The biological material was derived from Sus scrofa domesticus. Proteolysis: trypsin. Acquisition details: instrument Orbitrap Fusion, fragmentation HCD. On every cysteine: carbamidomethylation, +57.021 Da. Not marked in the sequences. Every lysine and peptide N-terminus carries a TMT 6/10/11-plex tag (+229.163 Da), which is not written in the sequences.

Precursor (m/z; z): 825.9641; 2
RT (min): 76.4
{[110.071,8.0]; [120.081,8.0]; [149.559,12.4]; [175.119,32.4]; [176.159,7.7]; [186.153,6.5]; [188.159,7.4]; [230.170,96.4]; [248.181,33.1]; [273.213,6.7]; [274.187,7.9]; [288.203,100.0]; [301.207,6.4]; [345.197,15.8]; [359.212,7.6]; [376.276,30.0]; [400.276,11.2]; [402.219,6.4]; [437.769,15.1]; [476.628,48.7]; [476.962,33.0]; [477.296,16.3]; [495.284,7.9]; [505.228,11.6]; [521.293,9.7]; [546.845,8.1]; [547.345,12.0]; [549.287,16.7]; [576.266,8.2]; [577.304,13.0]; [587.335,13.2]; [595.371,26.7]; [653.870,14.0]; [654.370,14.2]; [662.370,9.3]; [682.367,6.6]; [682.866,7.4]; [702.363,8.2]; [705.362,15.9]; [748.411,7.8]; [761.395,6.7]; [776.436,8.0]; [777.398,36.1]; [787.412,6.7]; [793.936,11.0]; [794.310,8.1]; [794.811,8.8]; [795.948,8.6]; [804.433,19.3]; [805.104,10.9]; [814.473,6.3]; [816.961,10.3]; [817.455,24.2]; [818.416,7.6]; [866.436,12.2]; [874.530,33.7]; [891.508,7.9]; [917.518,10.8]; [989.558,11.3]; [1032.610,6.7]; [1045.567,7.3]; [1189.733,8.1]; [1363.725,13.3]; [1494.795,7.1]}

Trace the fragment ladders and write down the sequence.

The neutral mass is 1649.914 Da for the 2+ precursor at m/z 825.9641.

y ladder from the C-terminus, baseline water + proton = 19.018:
y1 175.119: +156.101 = R
y2 288.203: +113.084 = L/I
y? 874.530: +586.327 = a gap, not read here
y? 989.558: +115.028 = D
Between the last y ion and the whole peptide (MH+): 661.36 = a gap, not read here

Reading the b ions from the N-terminus, with a proton (1.007) as the start:
b1 345.197: +344.190 = D with the terminal +229.16
b2 402.219: +57.022 = G
b3 549.287: +147.068 = F
b4 662.370: +113.083 = L/I
b5 777.398: +115.028 = D
b? 1363.725: +586.327 = a gap, not read here
Final b -> MH+ less water: 269.19 = a gap that may be L/I + R (this step gives no order)

What the steps support is DGFLD(586.327 Da)LR; they leave the rest open. L is written for L/I.

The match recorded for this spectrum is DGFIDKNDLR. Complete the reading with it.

K[+229.1629]ND weighs 586.328, for the gap of 586.327.
Total: 1649.914 Da calculated, 1649.914 Da from the precursor.

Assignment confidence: 0.99
Marked peaks:
120.081	imm F
175.119	y1
230.170	intact tag
288.203	y2
345.197	b1
402.219	b2
437.769	y5(2+)
495.284	y6(2+)
521.293	a3
549.287	b3
587.335	int. DKN
653.870	y9(2+)
654.370	y9(2+) M+1
662.370	b4
682.367	b8(2+)
682.866	b8(2+) M+1
702.363	int. DKND
777.398	b5
816.961	precursor-H2O(2+)
817.455	precursor-NH3(2+)
874.530	y5
989.558	y6
1363.725	b8